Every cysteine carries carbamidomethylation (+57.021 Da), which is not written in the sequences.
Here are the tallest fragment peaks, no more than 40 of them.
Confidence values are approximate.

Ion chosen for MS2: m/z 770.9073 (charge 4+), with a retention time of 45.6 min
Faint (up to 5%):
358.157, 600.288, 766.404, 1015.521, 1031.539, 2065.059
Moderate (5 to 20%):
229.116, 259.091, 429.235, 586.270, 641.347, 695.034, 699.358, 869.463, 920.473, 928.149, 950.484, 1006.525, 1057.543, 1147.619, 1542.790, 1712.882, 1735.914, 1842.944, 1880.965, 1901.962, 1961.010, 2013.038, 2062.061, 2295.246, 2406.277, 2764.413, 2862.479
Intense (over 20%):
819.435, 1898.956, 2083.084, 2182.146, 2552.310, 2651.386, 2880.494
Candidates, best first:
1) TVVEVEELVAIGELDKDAIHTPGIYVDR: 90%
Error: -2.5 ppm
Bonds covered: 11 of 27
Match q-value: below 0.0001
Source protein: Succinyl-CoA:3-ketoacid-coenzyme A transferase subunit A (CCNA_00206, A0A0H3C5D7)
Organism: Caulobacter vibrioides
Order not shown by the fragments: T1-V2, V3-E4, V5-E7, G12-E13, L14-I19, P22-R28
Fragment ions:
2880.494,y26
2083.084,y19
1898.956,y17
819.435,y7
2182.146,y20
1057.543,y9
920.473,y8
2764.413,y25-NH3
2862.479,y26-H2O
2295.246,y21
1880.965,y17-H2O
695.034,y19^3
429.235,b4
2406.277,y22-H2O
259.091,EE internal
1006.525,y18^2
1712.882,y15
766.404,parent-H2O^4
2065.059,y19-H2O

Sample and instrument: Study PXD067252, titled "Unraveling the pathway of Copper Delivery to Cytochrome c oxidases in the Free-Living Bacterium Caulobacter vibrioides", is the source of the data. This one is from Caulobacter vibrioides NA1000. Sample details: strain: NA1000; material: whole cells. Proteins were digested with trypsin. Measurements were performed with timsTOF Pro as the instrument.